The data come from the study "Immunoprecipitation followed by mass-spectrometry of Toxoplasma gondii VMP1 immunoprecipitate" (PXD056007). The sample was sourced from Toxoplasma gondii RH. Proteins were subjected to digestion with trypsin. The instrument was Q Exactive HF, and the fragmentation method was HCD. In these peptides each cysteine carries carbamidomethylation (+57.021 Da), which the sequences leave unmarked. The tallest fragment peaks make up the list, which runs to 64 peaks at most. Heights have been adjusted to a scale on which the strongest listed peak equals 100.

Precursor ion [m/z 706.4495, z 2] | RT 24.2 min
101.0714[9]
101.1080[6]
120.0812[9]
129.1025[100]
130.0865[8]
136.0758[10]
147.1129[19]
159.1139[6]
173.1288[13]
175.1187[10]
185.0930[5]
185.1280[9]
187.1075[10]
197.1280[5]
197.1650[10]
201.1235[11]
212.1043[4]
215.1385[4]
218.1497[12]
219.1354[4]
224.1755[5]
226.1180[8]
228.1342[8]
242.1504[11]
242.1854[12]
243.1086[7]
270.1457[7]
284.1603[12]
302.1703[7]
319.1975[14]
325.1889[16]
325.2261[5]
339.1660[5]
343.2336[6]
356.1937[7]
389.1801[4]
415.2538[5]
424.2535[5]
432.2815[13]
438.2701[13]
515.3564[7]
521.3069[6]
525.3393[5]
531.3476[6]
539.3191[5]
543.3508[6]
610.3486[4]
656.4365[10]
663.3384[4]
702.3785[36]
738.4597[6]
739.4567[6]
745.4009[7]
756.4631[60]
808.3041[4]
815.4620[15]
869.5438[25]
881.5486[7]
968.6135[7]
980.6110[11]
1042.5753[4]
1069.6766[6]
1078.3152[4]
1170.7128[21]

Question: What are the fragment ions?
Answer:
147.11,y1 +K
218.15,y2 +A
319.20,y3 +T
432.28,y4 +L
531.35,y5 +V
756.46,y8 +PGA
869.54,y9 +L
968.61,y10 +V
1170.71,y12 +TT
242.19,b2 +KL
343.23,b3 +T
543.35,b5 +TV
656.44,b6 +L
881.55,b9 +PGA
980.61,b10 +V
129.10,y1-H2O
130.09,y1-NH3
201.12,y2-NH3
302.17,y3-NH3
415.25,y4-NH3
738.46,y8-H2O
224.18,b2-H2O
325.23,b3-H2O
525.34,b5-H2O
101.11,a1
515.36,a5
197.13,int. LT-H2O
215.14,int. LT
226.12,int. PGA
228.13,int. GAV
325.19,int. PGAV
438.27,int. PGAVL
539.32,int. PGAVLT

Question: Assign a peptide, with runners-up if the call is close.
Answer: KLTTVLPGAVLTAK, very high

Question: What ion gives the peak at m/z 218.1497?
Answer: The signal at m/z 218.1497 is annotated y2: the last 2 residues (AK), charge 1+.

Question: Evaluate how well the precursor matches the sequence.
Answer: With a calculated m/z of 706.4478, the error comes to +2.4 ppm.

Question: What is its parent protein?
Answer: SRS34A (BN1205_018330, A0A0F7V1Z5), residues 82 to 95.

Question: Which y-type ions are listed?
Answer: y1, y2, y3, y4, y5, y8, y9, y10 and y12.